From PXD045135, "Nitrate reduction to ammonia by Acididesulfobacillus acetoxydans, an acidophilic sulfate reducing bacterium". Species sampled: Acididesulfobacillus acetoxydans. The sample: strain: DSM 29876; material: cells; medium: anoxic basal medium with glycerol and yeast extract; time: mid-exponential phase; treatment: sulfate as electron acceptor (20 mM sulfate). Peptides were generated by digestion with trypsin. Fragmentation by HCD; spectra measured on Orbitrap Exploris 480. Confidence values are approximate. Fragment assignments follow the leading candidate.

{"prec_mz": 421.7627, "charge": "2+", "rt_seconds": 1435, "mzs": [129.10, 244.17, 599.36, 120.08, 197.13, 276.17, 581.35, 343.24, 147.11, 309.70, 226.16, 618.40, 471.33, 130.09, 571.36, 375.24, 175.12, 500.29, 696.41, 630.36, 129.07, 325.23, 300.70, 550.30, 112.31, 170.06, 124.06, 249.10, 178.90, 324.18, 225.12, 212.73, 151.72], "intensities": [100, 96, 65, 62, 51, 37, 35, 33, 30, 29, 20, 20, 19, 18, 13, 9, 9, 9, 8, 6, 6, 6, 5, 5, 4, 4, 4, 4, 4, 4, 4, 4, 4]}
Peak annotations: 147.11 = y1+, 244.17 = y2+, 343.24 = y3+, 471.33 = y4+, 618.40 = y5+, 309.70 = y5++, 225.12 = b2+, 500.29 = b4+, 599.36 = b5+, 696.41 = b6+, 129.10 = y1-H2O+, 130.09 = y1-NH3+, 226.16 = y2-H2O+, 325.23 = y3-H2O+, 581.35 = b5-H2O+, 197.13 = a2+, 571.36 = a5+, 276.17 = internal FK, 375.24 = internal FKV, 120.08 = immonium F
Plausible peptides:
1) [Gln->pyro-Glu]-QIFKVPK, 99%
Molecular formula: C42H67N9O9; Calculated mass: 841.5062 Da; Error: +5.5 ppm; Matched intensity: 91%; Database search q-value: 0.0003